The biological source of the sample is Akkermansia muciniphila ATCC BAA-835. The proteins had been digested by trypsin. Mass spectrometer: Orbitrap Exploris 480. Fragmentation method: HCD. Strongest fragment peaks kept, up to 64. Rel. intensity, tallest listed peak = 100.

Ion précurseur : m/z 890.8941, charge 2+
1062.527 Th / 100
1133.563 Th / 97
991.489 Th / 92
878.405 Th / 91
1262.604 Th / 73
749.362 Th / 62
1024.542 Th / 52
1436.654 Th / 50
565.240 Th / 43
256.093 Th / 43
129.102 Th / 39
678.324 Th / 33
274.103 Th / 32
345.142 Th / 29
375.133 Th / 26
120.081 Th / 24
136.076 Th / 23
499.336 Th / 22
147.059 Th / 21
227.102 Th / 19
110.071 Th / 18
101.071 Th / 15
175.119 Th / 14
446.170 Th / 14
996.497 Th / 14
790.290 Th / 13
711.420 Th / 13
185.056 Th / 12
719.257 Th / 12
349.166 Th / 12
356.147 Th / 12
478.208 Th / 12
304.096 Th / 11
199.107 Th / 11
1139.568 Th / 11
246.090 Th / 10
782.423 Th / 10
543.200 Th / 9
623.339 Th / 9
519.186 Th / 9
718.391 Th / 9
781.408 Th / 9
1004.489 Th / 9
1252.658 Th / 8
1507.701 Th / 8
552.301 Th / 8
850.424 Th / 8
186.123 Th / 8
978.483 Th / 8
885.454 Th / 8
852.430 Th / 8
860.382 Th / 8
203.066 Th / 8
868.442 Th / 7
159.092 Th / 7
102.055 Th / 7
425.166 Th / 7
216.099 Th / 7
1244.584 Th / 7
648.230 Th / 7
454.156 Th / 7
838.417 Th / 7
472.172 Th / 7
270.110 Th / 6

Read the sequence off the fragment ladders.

Precursor m/z 890.8941 at 2+ works out to 1779.774 Da neutral mass.

With water plus a proton (19.018) as the starting point, the y ladder from the C-terminus reads:
y1 175.119: +156.101 = R
y3 349.166: +174.047 = a mass that would fit A + C, or S + S
y4 478.208: +129.042 = E
y5 565.240: +87.032 = S
y6 678.324: +113.084 = L/I
y7 749.362: +71.038 = A
y8 878.405: +129.043 = E
y9 991.489: +113.084 = L/I
y10 1062.527: +71.038 = A
y11 1133.563: +71.036 = A
y12 1262.604: +129.041 = E
y? 1436.654: +174.050 = a mass that would fit A + C, or S + S
y? 1507.701: +71.047 = A
The gap from the last y ion to the whole peptide (MH+) is 273.08, which corresponds to an unassigned stretch

The b series is read from the N-terminus and starts from a proton (1.007):
b2 203.066: +202.059 = a mass that would fit A + M, or C + V, or D + S
b3 274.103: +71.037 = A
b4 345.142: +71.039 = A
b? 519.186: +174.044 = a mass that would fit A + C
b? 648.230: +129.044 = E

Result: <gap 202.059>AA<gap 174.044>EAALEALSE<gap 174.047>R, incomplete where a mass is shown. L = Leu or Ile.

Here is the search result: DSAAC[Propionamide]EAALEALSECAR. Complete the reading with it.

202.059 = DS (calculated 202.059)
174.044 = C[Propionamide] (calculated 174.046)
174.047 = CA (calculated 174.046)
Peptide mass: 1779.777 Da (calculated).

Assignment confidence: fairly high
Fragment annotation: y1 at 175.119; y3 at 349.166; y4 at 478.208; y5 at 565.240; y6 at 678.324; y7 at 749.362; y8 at 878.405; y9 at 991.489; y10 at 1062.527; y11 at 1133.563; y12 at 1262.604; y13 at 1436.654; y14 at 1507.701; b2 at 203.066; b3 at 274.103; b4 at 345.142; b5 at 519.186; b6 at 648.230; y12-H2O at 1244.584; b2-H2O at 185.056; b3-H2O at 256.093; int. AC[Propionamide] at 246.090; int. C[Propionamide]E at 304.096; int. AC[Propionamide]E at 375.133; int. AAC[Propionamide]E at 446.170; Imm-E at 102.055